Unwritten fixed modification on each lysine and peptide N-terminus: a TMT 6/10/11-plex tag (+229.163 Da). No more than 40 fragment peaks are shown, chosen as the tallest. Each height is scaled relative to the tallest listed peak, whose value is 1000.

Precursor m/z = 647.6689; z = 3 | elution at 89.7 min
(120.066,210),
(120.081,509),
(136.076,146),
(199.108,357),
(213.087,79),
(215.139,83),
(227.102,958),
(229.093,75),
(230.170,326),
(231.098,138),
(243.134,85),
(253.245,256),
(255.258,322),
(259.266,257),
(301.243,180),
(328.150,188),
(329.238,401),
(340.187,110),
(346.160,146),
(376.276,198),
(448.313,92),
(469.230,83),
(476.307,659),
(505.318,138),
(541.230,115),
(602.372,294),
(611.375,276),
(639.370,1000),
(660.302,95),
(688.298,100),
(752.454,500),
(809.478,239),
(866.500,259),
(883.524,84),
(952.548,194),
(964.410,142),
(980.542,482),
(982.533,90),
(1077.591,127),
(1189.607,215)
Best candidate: VFYLGGNPEIEFPET, 0.99
Mass error: +4.0 ppm; Intensity explained: 79%; Cleavages seen: 10 of 14; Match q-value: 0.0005; Observed mass: 1939.985 Da; Residues whose order the peaks leave open: E9-F12, P13-E14
Marked peaks:
- y1+, 120.066
- y3+, 346.160
- b1+, 329.238
- b2+, 476.307
- b3+, 639.370
- b4+, 752.454
- b5+, 809.478
- b6+, 866.500
- b7+, 980.542
- b8+, 1077.591
- y2-H2O+, 231.098
- y3-H2O+, 328.150
- b9-NH3+, 1189.607
- a1+, 301.243
- a2+, 448.313
- a3+, 611.375
- a7+, 952.548
- int PE-CO, 199.108
- int EI-CO, 215.139
- int PE, 227.102
- int GGN, 229.093
- int EI, 243.134
- int PEI, 340.187
- int PEIE, 469.230
- immonium F, 120.081
- immonium Y, 136.076
- cleaved tag, 230.170

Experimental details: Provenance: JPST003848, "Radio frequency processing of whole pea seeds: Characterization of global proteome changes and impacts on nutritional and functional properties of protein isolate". The sample under study is from Lathyrus oleraceus subsp. oleraceus. Conditions of this sample: material: seed protein isolate. Digestion of the proteins employed trypsin. Measurements were performed with Q Exactive as the instrument.